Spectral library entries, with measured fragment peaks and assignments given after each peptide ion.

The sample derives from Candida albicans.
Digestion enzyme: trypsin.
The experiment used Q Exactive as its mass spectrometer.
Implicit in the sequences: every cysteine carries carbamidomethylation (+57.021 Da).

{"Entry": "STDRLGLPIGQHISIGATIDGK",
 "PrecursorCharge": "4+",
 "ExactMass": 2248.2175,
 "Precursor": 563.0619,
 "mz": [715.41, 743.40, 630.32, 861.47, 1506.83, 533.29, 661.35, 1111.61, 1296.70, 974.55, 204.13, 1409.77, 319.16, 183.15, 733.40, 646.37, 774.44, 756.39, 843.45, 1868.96, 664.33, 201.12, 1457.79, 976.57, 432.25, 436.23, 812.94, 602.33, 323.15, 941.50, 1470.77, 460.22, 720.87, 263.10, 235.11, 727.38, 1149.58, 1075.58, 1539.77, 604.33, 812.46, 515.28, 1475.81, 840.46, 636.35, 638.35, 1190.60, 217.10, 396.22, 505.29, 1488.82, 211.14, 240.13, 1057.58, 628.01, 371.23, 542.29, 253.15, 913.00, 869.48, 766.43, 187.14, 408.24, 618.35],
 "rel": [1000, 987, 711, 558, 464, 387, 322, 282, 245, 237, 189, 184, 181, 152, 127, 122, 121, 120, 117, 116, 112, 104, 100, 97, 96, 91, 89, 85, 84, 82, 82, 81, 75, 74, 69, 64, 62, 57, 57, 57, 57, 56, 55, 55, 54, 52, 51, 51, 50, 49, 49, 49, 45, 45, 45, 44, 44, 43, 42, 42, 42, 41, 41, 40],
 "annotation": ["a7", "b7", "b6", "y9", "y15", "int PIGQH", "y7", "y11", "y13", "y10", "y2", "y14", "y3", "int LP-28", "", "int PIGQHI", "y8", "", "", "", "", "int IS", "b14-18", "", "y4", "int IGQH", "", "a6", "int GQH", "", "", "b4", "", "", "", "", "", "", "", "y6", "a8", "y5-18", "b14", "b8", "", "b12(2+)", "", "", "int PIGQ", "", "y15-18", "int LP", "", "", "", "", "", "", "", "", "", "", "", ""]}
Confidence in the match: 99%